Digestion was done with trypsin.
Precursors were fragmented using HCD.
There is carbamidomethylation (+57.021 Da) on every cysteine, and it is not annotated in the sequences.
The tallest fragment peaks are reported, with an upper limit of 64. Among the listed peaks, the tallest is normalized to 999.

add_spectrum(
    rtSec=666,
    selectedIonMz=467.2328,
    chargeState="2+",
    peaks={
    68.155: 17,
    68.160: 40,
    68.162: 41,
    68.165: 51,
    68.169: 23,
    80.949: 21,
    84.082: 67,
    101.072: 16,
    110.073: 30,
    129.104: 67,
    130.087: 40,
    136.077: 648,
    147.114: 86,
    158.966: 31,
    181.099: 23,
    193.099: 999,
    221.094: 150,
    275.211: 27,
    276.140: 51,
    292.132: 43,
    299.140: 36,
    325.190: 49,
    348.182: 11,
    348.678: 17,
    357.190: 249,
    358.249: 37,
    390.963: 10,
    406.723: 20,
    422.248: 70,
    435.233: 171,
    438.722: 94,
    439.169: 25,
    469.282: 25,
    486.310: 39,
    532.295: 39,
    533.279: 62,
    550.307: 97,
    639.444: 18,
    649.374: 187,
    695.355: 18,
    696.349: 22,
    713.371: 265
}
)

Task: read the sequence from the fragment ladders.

The neutral mass of the precursor (m/z 467.2328, 2+) is 932.451 Da.

y ions in order from the C-terminus, measured from water plus a proton (19.018):
y1 147.114: +128.096 = K
y2 275.211: +128.097 = K
y3 422.248: +147.037 = M(+15.99)
y4 550.307: +128.059 = Q
y5 713.371: +163.064 = Y
Intact peptide (MH+) less the final y ion: 220.09 = a gap, perhaps G + Y

These singly charged ions give only part of the sequence: [gap 220.09]YQM[+15.9949]KK.

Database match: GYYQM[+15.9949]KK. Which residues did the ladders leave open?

- GY: calculated 220.085, observed 220.09
Its calculated mass is 932.443 Da, and the precursor gives 932.451.

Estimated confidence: very likely, 90%
Identified fragments: a2 (193.10), imm Y (136.08), y5 (713.37), y5++ (357.19), y5-CH4SO (649.37), parent-CH4SO++ (435.23), b2 (221.09), y4 (550.31), y6++ (438.72), y1 (147.11), y3 (422.25), y1-H2O (129.10), imm K-NH3 (84.08), y4-NH3 (533.28), int. M[+15.9949]K (276.14), y5-CH4SO++ (325.19), int. YQ (292.13), y1-NH3 (130.09), y4-H2O (532.30), y4-CH4SO (486.31), y3-CH4SO (358.25), y2 (275.21), int. YQM[+15.9949] (439.17), y5-NH3 (696.35), y6-CH4SO++ (406.72), y5-NH3++ (348.68), imm Q (101.07)